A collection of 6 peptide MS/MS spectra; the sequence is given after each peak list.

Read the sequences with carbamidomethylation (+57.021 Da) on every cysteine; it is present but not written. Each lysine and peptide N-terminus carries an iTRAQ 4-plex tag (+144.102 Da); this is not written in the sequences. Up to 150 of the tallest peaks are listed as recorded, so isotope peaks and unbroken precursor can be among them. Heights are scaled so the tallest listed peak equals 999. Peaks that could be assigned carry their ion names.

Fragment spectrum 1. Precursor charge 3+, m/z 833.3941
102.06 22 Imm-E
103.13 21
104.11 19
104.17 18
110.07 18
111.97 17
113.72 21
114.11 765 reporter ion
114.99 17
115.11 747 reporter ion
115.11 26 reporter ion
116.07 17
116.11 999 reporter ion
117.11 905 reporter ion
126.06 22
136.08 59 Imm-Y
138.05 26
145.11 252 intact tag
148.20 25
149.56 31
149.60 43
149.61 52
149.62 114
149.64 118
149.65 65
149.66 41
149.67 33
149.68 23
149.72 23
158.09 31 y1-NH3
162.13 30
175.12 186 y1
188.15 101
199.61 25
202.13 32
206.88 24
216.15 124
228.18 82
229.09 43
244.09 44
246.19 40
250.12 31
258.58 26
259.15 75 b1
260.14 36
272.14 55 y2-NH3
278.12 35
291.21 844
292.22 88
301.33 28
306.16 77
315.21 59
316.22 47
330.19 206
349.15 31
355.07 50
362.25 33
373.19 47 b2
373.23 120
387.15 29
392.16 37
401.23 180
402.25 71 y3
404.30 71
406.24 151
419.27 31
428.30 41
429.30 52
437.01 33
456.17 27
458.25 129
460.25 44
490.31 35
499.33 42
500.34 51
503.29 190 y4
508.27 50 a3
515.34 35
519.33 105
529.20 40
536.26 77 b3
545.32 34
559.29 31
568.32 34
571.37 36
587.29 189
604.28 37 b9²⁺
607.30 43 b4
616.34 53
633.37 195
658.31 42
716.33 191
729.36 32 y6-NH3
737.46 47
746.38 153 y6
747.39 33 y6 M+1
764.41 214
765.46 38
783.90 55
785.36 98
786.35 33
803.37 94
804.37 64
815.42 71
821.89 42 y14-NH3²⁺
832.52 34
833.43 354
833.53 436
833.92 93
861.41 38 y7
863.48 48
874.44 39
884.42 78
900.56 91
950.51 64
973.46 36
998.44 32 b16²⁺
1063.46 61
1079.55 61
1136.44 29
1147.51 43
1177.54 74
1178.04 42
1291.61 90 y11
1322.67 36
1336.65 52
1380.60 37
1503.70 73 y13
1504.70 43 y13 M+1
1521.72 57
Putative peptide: NNYATMRPDSTEIDQDTINR, confident

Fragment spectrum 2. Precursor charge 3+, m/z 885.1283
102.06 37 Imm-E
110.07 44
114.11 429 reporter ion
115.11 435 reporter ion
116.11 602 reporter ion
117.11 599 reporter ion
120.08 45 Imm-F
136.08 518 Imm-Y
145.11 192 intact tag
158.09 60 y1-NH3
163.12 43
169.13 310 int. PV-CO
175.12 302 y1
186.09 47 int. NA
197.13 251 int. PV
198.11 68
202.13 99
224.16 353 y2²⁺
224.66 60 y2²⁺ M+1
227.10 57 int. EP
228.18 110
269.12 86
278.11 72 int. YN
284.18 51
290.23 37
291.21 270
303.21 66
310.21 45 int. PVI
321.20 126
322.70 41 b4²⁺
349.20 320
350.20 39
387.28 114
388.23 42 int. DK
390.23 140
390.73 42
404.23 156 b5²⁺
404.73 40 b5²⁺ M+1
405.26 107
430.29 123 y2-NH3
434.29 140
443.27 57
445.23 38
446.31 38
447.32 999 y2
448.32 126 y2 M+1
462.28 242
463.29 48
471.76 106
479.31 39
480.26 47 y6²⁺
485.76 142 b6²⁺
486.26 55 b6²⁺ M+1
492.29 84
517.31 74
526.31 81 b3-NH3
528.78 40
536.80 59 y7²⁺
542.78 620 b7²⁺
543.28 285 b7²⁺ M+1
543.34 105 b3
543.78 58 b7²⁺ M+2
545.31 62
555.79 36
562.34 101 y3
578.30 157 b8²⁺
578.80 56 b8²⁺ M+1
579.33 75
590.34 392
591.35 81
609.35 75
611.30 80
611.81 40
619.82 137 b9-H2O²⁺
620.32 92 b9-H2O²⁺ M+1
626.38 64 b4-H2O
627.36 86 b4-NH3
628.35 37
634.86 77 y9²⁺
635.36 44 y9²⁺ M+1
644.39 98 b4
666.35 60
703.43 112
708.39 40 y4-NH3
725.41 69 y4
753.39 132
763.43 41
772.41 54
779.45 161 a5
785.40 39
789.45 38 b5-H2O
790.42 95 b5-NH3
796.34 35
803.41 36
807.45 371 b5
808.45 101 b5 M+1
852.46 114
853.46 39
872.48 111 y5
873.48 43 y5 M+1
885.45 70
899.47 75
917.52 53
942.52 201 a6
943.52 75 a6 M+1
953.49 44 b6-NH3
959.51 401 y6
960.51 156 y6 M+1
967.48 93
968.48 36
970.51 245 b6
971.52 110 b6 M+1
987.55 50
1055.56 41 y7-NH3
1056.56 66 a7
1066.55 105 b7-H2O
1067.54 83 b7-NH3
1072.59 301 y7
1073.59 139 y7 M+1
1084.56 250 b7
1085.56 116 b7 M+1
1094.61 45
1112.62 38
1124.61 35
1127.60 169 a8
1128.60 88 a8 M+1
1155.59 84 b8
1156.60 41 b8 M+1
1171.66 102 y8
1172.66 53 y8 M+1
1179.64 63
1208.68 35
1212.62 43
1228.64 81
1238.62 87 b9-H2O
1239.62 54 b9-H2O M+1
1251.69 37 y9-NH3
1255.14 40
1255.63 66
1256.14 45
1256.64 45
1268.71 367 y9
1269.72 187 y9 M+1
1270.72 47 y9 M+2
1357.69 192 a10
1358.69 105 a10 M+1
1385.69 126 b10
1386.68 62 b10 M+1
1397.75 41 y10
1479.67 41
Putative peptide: RLETYYNATEPVISFYDKR, confident

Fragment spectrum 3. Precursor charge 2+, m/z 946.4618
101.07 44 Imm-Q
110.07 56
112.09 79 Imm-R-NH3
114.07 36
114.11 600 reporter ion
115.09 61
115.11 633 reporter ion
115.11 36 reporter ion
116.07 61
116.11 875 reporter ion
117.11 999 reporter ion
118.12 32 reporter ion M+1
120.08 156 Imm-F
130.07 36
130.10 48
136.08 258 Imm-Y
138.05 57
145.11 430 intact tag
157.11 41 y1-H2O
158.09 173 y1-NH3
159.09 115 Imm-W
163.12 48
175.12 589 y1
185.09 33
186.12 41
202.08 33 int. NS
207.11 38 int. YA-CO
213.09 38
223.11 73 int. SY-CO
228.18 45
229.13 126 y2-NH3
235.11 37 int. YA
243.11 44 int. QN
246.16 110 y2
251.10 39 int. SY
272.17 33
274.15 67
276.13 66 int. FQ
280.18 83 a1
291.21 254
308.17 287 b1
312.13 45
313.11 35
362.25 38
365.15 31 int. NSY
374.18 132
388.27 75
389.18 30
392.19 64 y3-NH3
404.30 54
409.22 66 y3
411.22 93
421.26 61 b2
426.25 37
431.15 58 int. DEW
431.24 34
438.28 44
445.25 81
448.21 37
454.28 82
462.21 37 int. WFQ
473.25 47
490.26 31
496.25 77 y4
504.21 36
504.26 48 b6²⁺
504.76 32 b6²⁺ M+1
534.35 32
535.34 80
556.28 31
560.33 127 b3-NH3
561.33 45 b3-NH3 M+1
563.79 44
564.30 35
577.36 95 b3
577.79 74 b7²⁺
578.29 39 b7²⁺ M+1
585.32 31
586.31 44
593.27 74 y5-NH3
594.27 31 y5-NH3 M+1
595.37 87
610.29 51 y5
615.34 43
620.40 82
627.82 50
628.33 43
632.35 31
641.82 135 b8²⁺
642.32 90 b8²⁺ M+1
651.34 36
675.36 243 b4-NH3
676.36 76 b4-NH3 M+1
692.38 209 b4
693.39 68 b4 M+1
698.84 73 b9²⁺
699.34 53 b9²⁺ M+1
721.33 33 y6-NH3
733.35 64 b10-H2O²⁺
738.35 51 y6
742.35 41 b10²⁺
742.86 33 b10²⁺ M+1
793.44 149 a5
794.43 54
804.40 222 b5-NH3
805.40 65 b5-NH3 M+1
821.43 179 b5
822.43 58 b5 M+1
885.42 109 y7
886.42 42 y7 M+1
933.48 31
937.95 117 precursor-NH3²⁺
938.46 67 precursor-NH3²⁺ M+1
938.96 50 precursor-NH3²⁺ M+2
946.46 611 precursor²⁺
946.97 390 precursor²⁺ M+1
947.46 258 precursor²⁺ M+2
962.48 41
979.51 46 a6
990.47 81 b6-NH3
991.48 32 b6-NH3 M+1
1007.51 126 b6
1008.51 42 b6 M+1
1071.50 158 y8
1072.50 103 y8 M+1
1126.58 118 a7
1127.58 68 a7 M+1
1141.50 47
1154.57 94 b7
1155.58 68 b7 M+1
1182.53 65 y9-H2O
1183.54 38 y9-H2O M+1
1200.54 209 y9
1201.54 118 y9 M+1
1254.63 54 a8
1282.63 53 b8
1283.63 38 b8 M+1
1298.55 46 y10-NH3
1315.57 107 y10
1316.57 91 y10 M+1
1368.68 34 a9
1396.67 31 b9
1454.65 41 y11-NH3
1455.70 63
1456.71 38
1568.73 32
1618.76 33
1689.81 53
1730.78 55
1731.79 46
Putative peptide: YLRDEWFQNSYAR, confident

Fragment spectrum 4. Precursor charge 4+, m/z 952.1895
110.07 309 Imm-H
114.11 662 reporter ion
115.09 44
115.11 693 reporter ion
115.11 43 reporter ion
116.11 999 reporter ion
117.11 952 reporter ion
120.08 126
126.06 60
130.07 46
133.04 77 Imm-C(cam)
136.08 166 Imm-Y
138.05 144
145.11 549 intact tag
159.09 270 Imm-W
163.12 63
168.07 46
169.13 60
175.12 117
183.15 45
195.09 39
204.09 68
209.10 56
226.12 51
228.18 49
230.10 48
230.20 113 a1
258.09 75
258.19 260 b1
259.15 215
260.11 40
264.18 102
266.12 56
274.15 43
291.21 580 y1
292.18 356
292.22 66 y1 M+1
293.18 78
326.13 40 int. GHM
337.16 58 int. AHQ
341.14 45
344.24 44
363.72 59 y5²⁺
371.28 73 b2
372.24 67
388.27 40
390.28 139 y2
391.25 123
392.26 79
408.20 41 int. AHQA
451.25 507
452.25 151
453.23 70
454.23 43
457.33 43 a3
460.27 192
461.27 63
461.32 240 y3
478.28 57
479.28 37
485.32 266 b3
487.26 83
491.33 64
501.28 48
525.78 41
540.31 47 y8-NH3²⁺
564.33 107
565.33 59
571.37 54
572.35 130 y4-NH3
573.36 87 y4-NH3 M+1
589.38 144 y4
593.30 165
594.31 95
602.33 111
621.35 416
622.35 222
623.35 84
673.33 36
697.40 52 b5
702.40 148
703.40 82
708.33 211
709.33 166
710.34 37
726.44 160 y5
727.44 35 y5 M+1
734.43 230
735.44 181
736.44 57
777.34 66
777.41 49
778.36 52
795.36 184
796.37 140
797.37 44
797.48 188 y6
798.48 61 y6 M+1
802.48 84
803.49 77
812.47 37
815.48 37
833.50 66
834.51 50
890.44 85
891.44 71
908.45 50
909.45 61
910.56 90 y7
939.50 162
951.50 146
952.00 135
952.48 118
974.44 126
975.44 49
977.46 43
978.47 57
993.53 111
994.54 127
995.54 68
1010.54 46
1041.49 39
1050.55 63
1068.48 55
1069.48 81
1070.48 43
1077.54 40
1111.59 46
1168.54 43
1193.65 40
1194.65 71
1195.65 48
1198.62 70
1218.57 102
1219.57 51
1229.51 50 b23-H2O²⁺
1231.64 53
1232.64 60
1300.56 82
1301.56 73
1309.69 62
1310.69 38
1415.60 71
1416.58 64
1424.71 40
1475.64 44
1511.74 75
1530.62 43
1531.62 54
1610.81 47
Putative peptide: LINPDGSESGCGGWGHMMGDEGSAYWIAHQAVK, fairly confident

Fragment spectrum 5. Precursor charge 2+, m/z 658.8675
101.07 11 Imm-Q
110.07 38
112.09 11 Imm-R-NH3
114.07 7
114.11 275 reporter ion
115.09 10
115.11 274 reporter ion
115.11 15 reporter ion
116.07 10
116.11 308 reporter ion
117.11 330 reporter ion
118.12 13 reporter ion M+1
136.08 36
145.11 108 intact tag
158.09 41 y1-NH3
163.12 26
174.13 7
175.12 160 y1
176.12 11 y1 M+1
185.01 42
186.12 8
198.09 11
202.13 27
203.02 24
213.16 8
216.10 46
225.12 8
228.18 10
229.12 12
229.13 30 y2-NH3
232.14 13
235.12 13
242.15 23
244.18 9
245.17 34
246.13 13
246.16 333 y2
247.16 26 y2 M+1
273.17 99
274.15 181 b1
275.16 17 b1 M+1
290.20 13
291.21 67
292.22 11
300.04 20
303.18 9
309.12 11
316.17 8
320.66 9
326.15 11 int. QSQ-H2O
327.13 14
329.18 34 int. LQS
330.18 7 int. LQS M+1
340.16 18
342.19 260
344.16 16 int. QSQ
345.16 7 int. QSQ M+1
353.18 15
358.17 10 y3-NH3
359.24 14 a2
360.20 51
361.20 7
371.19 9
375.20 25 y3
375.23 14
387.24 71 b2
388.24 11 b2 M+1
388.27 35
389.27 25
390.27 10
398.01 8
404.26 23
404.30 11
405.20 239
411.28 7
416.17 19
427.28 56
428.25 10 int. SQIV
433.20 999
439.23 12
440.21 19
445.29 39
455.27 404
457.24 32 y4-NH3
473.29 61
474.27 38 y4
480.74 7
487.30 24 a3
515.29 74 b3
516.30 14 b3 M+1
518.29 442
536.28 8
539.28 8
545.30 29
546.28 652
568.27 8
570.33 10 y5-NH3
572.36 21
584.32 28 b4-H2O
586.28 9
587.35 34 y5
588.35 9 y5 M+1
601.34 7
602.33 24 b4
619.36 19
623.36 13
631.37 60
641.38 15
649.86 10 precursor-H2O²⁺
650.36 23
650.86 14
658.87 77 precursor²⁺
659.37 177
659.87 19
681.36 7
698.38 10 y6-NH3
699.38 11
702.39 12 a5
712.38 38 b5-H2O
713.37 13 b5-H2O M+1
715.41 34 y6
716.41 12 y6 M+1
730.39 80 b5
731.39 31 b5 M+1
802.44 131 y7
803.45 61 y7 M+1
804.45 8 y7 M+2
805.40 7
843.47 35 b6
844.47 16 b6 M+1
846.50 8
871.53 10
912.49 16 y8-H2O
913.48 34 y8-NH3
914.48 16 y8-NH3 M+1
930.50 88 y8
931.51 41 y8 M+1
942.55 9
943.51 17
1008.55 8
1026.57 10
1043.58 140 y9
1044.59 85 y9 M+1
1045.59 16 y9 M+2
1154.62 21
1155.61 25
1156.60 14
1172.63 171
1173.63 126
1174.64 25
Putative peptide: ELQSQIVEAR, confident

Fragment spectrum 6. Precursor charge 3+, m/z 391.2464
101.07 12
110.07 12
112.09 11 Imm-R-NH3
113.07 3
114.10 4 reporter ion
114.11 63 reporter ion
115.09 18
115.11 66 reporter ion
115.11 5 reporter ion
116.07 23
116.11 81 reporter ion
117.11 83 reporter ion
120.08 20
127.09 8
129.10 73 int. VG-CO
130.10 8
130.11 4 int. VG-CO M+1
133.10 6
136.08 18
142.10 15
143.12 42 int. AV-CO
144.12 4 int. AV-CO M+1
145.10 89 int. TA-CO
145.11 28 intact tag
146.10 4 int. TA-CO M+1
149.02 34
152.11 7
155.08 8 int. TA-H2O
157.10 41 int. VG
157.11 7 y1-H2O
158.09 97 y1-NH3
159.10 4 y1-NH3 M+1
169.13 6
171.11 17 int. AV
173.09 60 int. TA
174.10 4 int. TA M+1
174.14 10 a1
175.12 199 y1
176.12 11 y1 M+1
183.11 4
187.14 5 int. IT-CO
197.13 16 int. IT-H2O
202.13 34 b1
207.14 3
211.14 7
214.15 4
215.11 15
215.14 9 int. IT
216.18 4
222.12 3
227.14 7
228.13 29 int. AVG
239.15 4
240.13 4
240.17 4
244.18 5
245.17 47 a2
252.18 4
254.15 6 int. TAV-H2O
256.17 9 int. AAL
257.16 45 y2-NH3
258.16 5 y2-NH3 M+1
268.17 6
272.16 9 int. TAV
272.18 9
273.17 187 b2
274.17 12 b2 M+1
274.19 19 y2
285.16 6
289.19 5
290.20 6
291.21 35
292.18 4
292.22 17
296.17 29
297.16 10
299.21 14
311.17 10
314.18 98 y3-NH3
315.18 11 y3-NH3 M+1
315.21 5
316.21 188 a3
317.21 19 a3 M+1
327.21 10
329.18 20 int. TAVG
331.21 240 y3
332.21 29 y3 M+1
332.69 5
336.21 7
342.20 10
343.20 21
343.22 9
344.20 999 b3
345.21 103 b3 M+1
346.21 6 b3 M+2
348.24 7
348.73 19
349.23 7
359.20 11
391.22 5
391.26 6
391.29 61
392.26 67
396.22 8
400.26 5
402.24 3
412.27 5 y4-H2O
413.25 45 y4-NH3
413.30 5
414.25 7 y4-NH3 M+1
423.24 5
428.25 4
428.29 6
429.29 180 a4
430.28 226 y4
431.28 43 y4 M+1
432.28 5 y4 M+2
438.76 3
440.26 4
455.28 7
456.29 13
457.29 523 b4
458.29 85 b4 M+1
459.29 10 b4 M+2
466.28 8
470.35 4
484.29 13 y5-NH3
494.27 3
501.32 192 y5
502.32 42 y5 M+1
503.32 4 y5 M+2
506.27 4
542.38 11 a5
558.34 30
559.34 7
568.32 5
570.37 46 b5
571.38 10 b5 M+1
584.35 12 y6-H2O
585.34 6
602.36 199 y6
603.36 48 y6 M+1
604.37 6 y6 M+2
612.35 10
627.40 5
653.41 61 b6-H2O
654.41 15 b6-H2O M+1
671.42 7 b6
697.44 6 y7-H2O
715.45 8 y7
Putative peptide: GAALITAVGVR, confident

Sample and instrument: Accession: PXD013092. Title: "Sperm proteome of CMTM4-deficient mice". Sample organism: Mus musculus. Pooled sperm proteins reduced with DTT, alkylated with iodoacetamide, trypsin digested overnight, iTRAQ labelled; analysed on a Q Exactive. Sample details: material: sperm; itraq mix: Cmtm4 knockout and wild type. For digestion, trypsin was used. For these measurements the instrument was Q Exactive.